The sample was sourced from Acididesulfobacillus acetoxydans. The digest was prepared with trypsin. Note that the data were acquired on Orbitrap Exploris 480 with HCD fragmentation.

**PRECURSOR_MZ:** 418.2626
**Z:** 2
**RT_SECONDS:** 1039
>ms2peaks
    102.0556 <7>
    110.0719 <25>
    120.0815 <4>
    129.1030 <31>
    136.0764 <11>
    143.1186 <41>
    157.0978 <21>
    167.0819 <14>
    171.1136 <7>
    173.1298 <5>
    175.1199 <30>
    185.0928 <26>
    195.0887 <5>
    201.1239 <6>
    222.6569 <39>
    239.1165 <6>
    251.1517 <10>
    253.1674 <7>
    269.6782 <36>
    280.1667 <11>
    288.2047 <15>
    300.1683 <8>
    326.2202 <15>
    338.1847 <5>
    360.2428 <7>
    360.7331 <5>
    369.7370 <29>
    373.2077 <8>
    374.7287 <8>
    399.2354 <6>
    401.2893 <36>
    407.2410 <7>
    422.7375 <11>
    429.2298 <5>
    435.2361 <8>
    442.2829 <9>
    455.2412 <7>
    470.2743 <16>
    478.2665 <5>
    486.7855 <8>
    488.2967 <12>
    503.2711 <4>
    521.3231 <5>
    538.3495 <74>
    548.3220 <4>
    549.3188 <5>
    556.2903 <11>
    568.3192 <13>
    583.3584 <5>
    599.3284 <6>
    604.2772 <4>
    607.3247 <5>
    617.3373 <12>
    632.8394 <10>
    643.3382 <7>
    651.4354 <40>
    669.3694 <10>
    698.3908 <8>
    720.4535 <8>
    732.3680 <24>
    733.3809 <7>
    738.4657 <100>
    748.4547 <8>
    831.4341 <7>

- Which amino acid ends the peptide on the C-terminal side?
  Arginine, symbol R.

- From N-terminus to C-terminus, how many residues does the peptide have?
  Residues: 7.

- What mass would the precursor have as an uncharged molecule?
  The neutral mass is 834.511 Da, from (m/z − 1.00728) × 2.

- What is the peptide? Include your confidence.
  1) PSLHILR: 99%

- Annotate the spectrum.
  175.1199 y1
288.2047 y2
401.2893 y3
538.3495 y4
269.6782 y4²⁺
651.4354 y5
326.2202 y5²⁺
738.4657 y6
369.7370 y6²⁺
185.0928 b2
435.2361 b4
548.3220 b5
521.3231 y4-NH3
720.4535 y6-H2O
360.7331 y6-H2O²⁺
167.0819 b2-H2O
280.1667 b3-H2O
157.0978 a2
407.2410 a4
173.1298 SL-CO internal
201.1239 SL internal
251.1517 LH internal
338.1847 SLH internal
110.0719 imm H

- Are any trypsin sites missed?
  It has none.

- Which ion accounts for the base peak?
  The identity of the m/z 738.4657 peak is y6: the last 6 residues (SLHILR), charge 1+.